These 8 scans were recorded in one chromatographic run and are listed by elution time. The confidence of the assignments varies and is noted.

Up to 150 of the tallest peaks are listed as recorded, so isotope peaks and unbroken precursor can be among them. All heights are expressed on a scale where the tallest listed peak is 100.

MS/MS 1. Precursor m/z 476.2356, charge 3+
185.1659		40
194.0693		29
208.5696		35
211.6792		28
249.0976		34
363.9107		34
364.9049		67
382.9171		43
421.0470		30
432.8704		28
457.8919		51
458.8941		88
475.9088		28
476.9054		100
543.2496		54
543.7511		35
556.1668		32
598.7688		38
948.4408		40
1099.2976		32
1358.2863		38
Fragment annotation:
948.4408: y8
543.2496: y9++ +H
598.7688: y10-H2O++
185.1659: a2
543.7511: y9++ M+1
Suggested sequence: IVEHKDASDQER
Assignment confidence: toss-up, 60%

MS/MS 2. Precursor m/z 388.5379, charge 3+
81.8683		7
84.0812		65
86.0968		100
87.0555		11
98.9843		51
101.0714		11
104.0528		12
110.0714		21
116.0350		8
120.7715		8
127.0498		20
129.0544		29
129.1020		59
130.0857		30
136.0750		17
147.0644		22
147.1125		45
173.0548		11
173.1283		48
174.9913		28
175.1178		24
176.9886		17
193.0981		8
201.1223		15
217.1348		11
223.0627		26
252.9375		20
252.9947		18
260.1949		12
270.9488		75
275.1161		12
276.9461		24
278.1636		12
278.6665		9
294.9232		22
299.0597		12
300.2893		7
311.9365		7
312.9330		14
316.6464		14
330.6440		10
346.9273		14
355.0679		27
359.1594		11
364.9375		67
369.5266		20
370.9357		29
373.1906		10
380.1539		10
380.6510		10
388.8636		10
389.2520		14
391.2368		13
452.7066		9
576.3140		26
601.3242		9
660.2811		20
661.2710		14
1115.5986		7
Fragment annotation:
147.1125: y1 +K
260.1949: y2 +I
391.2368: y3 +M
369.5266: y9+++
173.0548: b2 +GD
660.2811: b6
330.6440: b6++
452.7066: b8++ +IM
129.1020: y1-H2O
130.0857: y1-NH3
84.0812: immonium K-NH3
86.0968: immonium L/I
87.0555: immonium N
104.0528: immonium M
110.0714: immonium H
Suggested sequence: GDNHVHIMIK
Assignment confidence: near certain, 99%

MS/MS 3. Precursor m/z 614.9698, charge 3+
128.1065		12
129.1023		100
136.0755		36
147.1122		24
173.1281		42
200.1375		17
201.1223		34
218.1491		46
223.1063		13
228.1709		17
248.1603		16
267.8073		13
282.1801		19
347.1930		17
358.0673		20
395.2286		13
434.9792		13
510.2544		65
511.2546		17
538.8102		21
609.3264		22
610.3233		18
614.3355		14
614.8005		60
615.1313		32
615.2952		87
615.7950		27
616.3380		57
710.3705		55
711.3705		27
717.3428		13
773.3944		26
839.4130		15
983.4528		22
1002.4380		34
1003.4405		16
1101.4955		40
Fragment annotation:
147.1122: y1 +K
218.1491: y2 +A
347.1930: y3 +E
510.2544: y4 +Y
609.3264: y5 +V
710.3705: y6 +T
839.4130: y7 +E
201.1223: b2 +VT
773.3944: b7
129.1023: y1-H2O
200.1375: y2-H2O
282.1801: b3-H2O
173.1281: a2
228.1709: internal-VK
136.0755: immonium Y
511.2546: y4 M+1
711.3705: y6 M+1
Suggested sequence: VTVKDTESGSETVYEAK
Assignment confidence: near certain, 99%

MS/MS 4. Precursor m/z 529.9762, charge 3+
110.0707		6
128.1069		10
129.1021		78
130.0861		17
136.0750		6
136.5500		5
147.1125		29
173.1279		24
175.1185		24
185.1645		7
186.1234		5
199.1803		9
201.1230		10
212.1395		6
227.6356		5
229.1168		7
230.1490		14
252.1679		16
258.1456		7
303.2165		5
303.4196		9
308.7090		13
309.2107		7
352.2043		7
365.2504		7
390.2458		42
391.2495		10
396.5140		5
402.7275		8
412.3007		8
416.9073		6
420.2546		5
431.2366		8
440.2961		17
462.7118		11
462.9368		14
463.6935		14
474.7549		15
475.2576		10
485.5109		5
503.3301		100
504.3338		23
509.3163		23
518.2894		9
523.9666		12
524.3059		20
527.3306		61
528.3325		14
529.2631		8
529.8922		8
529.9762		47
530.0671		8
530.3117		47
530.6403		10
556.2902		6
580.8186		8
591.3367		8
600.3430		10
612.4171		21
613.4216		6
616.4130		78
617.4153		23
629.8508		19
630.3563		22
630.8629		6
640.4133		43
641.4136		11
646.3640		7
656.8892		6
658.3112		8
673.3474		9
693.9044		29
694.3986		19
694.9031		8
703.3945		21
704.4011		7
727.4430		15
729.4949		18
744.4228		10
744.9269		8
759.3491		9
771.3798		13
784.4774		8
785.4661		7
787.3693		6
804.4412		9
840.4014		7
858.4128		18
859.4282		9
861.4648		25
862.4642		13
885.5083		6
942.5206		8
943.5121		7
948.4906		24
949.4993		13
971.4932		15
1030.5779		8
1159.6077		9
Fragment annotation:
147.1125: y1 +K
518.2894: y4 +ELE
646.3640: y5 +K
703.3945: y6 +G
352.2043: y6++
804.4412: y7 +T
402.7275: y7++
861.4648: y8 +G
431.2366: y8++
948.4906: y9 +S
474.7549: y9++
440.2961: b4
527.3306: b5 +S
640.4133: b6 +L
727.4430: b7 +S
784.4774: b8 +G
885.5083: b9 +T
942.5206: b10 +G
600.3430: b12++ +KE
656.8892: b13++ +L
129.1021: y1-H2O
130.0861: y1-NH3
258.1456: y2-H2O
212.1395: b4-NH3++
509.3163: b5-H2O
591.3367: b12-H2O++
412.3007: a4
612.4171: a6
523.9666: p-H2O+++
524.3059: p-NH3+++
529.9762: p+++
475.2576: y9++ M+1
528.3325: b5 M+1
530.3117: p+++ M+1
613.4216: a6 M+1
641.4136: b6 M+1
704.4011: y6 M+1
862.4642: y8 M+1
949.4993: y9 M+1
Suggested sequence: RLGISLSGTGKELEK
Assignment confidence: near certain, 99%

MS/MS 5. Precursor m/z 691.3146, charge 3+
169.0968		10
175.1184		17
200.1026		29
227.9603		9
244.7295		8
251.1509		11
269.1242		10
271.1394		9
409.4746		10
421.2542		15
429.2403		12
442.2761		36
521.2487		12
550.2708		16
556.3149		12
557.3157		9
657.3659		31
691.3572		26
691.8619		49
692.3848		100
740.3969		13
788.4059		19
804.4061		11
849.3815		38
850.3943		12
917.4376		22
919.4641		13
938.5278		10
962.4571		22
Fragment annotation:
175.1184: y1 +R
442.2761: y4 +PAV
556.3149: y5 +N
657.3659: y6 +T
788.4059: y7 +M
200.1026: b2 +AQ
271.1394: b3 +A
169.0968: internal-PA
557.3157: y5 M+1
Suggested sequence: AQASMM(ox)TM(ox)ASLEMTNPAVR
Assignment confidence: long shot, 35%
Other possibilities: AQASM(ox)MTM(ox)ASLEMTNPAVR [long shot, 30%]; AQASM(ox)M(ox)TMASLEMTNPAVR [long shot, 25%]

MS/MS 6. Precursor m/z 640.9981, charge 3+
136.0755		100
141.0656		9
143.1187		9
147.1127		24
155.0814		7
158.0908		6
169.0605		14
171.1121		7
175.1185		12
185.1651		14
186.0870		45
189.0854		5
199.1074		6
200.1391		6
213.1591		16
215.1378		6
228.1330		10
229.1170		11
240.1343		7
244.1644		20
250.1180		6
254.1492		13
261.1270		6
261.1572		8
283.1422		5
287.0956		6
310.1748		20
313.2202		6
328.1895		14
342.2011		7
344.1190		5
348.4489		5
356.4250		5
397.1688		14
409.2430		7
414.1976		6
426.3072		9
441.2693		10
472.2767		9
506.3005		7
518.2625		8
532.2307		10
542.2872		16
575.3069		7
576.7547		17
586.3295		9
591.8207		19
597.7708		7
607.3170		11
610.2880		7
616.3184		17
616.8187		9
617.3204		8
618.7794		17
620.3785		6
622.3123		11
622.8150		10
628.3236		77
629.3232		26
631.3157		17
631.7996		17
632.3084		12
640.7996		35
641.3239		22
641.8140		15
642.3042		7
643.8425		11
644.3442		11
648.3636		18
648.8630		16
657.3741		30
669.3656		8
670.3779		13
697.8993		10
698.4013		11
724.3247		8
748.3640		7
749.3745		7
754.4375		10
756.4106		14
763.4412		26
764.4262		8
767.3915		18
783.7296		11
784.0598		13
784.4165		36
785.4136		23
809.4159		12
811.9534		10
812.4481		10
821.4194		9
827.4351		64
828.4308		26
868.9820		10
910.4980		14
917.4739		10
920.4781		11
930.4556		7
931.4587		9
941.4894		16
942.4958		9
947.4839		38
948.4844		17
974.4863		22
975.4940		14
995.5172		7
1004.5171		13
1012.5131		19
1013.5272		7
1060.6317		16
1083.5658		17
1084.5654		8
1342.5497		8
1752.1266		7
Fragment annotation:
147.1127: y1 +K
310.1748: y2 +Y
409.2430: y3 +V
669.3656: y5 +M(ox)L
827.4351: y7 +GT
974.4863: y8 +F
200.1391: b2 +KA
313.2202: b3 +L
426.3072: b4 +L
670.3779: b6 +DE
784.4165: b7 +N
947.4839: b8 +Y
809.4159: y7-H2O
910.4980: y8-CH4SO
767.3915: b7-NH3
930.4556: b8-NH3
748.3640: b13-NH3++
342.2011: internal-LLD
136.0755: immonium Y
785.4136: b7 M+1
948.4844: b8 M+1
975.4940: y8 M+1
Suggested sequence: KALLDENYFGTM(ox)LVYK
Assignment confidence: near certain, 99%

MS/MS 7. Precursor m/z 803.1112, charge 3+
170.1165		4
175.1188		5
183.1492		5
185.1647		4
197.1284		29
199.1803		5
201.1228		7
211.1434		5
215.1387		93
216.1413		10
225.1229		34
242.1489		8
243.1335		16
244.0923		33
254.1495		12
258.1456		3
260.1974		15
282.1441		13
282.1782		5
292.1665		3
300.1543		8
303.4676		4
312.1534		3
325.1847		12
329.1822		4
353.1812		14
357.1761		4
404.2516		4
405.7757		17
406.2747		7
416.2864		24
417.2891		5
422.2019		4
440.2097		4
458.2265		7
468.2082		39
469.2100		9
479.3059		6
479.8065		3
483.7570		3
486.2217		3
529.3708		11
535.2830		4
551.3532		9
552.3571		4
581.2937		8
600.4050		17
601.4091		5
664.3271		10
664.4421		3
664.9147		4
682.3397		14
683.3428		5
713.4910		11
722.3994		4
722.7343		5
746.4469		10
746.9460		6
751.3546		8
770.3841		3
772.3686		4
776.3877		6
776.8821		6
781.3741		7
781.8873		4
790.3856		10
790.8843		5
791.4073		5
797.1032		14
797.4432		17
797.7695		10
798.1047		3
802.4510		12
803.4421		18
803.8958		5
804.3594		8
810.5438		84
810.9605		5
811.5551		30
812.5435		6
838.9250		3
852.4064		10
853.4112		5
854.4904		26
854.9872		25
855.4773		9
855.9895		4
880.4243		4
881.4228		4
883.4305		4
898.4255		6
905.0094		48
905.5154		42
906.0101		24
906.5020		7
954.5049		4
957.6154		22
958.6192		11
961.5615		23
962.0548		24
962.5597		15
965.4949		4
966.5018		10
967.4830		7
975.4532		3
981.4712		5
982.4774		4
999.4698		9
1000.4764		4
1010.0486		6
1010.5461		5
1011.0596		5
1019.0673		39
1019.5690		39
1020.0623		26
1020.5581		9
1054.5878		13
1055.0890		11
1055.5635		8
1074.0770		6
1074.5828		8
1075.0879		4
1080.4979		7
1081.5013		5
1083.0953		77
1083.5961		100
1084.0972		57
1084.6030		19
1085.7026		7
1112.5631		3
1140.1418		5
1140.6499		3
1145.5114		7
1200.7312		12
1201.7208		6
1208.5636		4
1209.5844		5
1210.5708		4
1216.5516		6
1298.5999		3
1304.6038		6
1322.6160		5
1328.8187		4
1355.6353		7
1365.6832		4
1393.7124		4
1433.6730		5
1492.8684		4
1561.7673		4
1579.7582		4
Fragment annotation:
260.1974: y2 +LK
416.2864: y4 +GV
529.3708: y5 +I
600.4050: y6 +A
713.4910: y7 +L
810.5438: y8 +P
405.7757: y8++
957.6154: y9 +F
479.3059: y9++
1085.7026: y10 +K
1200.7312: y11 +D
1328.8187: y12 +K
664.9147: y12++
746.4469: y13++ +Y
810.9605: y14++ +E
854.4904: y15++ +S
905.0094: y16++ +T
961.5615: y17++ +L
1019.0673: y18++ +D
1054.5878: y19++ +A
1083.0953: y20++ +G
722.3994: y20+++
243.1335: b2 +EL
300.1543: b3 +G
486.2217: b5 +AD
1322.6160: b12
1010.0486: y18-H2O++
1074.0770: y20-H2O++
225.1229: b2-H2O
282.1441: b3-H2O
353.1812: b4-H2O
468.2082: b5-H2O
581.2937: b6-H2O
682.3397: b7-H2O
898.4255: b9-H2O
1304.6038: b12-H2O
1433.6730: b13-NH3
1579.7582: b14-H2O
790.3856: b14-H2O++
838.9250: b15-H2O++
215.1387: a2
458.2265: a5
797.1032: p-H2O+++
183.1492: internal-PL-CO
211.1434: internal-PL
242.1489: internal-LGA
244.0923: internal-GAD
292.1665: internal-YK
357.1761: internal-LGAD
535.2830: internal-YKDK
551.3532: internal-PLAIGV
216.1413: a2 M+1
406.2747: y8++ M+1
417.2891: y4 M+1
469.2100: b5-H2O M+1
479.8065: y9++ M+1
552.3571: internal-PLAIGV M+1
601.4091: y6 M+1
683.3428: b7-H2O M+1
722.7343: y20+++ M+1
746.9460: y13++ M+1
790.8843: b14-H2O++ M+1
797.4432: p-H2O+++ M+1
854.9872: y15++ M+1
905.5154: y16++ M+1
906.0101: y16++ M+2
958.6192: y9 M+1
962.0548: y17++ M+1
962.5597: y17++ M+2
1010.5461: y18-H2O++ M+1
1019.5690: y18++ M+1
1020.0623: y18++ M+2
1020.5581: y18++ M+3
1055.0890: y19++ M+1
1074.5828: y20-H2O++ M+1
1075.0879: y20-H2O++ M+2
1083.5961: y20++ M+1
1084.0972: y20++ M+2
1084.6030: y20++ M+3
Suggested sequence: ELGADLTSEYKDKFPLAIGVLK
Assignment confidence: near certain, 99%

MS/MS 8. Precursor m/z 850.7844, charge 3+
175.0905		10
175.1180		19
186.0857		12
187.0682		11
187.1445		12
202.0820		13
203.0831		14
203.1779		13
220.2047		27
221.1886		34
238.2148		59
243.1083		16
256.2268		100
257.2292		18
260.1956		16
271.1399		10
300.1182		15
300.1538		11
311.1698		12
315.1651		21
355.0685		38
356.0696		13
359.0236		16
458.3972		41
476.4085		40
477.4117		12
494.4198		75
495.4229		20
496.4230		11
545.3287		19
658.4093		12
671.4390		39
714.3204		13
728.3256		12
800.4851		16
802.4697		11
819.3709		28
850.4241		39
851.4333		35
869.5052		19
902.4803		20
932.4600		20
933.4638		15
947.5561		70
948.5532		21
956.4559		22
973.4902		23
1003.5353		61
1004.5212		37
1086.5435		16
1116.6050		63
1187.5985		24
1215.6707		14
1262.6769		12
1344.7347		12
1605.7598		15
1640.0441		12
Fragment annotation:
260.1956: y2 +IK
187.1445: y3++ +L
671.4390: y6 +GIQ
800.4851: y7 +E
947.5561: y8 +F
1262.6769: y11 +DTV
186.0857: b2 +NA
243.1083: b3 +G
973.4902: b9
1086.5435: b10 +L
1187.5985: b11 +T
714.3204: b7-NH3
956.4559: b9-NH3
300.1538: internal-EGI
948.5532: y8 M+1
Suggested sequence: NAGFQNVEILTTDTVFEGIQLIK
Assignment confidence: near certain, 99%
Another precursor seems to contribute: AM(ox)LEDISVLTGGEVITEDLGLDLK, 3+, precursor 849.77. Ions: y5 545.3287, y6 658.4093, y8 902.4803, y10 1116.6050, y11 1215.6707

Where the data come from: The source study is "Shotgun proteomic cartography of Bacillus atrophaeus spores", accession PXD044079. The sample was taken from Bacillus atrophaeus ATCC 9372. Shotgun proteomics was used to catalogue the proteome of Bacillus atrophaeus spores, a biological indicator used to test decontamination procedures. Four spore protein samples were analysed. Sample details: strain: ATCC 9372; material: spores; extract: SDS-PAGE single band, trypsin digest. Proteins were digested with trypsin. Acquired on Q Exactive HF.